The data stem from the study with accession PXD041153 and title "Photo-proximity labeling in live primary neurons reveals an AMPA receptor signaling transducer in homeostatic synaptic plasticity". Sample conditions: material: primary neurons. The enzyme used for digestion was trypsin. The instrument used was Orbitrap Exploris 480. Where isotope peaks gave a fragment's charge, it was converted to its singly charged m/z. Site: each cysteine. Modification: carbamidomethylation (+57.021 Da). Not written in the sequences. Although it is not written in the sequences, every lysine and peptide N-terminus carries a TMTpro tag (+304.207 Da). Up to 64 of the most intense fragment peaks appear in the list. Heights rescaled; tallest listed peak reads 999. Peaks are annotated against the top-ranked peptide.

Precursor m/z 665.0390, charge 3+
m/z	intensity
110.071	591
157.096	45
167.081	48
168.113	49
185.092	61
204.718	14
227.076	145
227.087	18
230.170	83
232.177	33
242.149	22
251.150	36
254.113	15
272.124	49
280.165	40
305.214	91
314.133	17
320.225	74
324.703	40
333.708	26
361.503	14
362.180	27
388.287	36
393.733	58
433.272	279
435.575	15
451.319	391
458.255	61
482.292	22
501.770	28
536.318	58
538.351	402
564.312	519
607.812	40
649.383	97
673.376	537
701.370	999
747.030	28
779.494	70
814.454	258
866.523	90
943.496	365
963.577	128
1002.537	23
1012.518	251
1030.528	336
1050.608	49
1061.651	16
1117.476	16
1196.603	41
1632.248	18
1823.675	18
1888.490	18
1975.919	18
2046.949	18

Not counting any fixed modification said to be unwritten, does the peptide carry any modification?
No modifications to list.

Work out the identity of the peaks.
{"451.319": "y1+", "538.351": "y2+", "333.708": "y3++", "779.494": "y4+", "866.523": "y5+", "963.577": "y6+", "482.292": "y6++", "1050.608": "y7+", "433.272": "b1+", "564.312": "b2+", "701.370": "b3+", "814.454": "b4+", "943.496": "b5+", "1030.528": "b6+", "607.812": "b8++", "649.383": "y3-NH3+", "324.703": "y3-H2O++", "1012.518": "b6-H2O+", "1196.603": "b8-H2O+", "536.318": "a2+", "673.376": "a3+", "1002.537": "a6+", "157.096": "int. SP-CO", "167.081": "int. SP-H2O", "185.092": "int. SP", "242.149": "int. LQ", "251.150": "int. HL", "254.113": "int. SPS-H2O", "272.124": "int. SPS", "314.133": "int. ESP", "110.071": "immonium H", "305.214": "intact tag"}

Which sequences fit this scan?
QMHLESPSLQSK
Confidence in the match: high

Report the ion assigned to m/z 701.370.
m/z 701.370 is assigned as b3+, that is, the first 3 residues (QMH), charge 1+.

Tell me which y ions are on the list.
y1, y2, y3, y4, y5, y6 and y7.

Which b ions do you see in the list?
b1, b2, b3, b4, b5, b6 and b8.

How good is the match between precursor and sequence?
By calculation the m/z is 665.0393, which means an error of -0.4 ppm.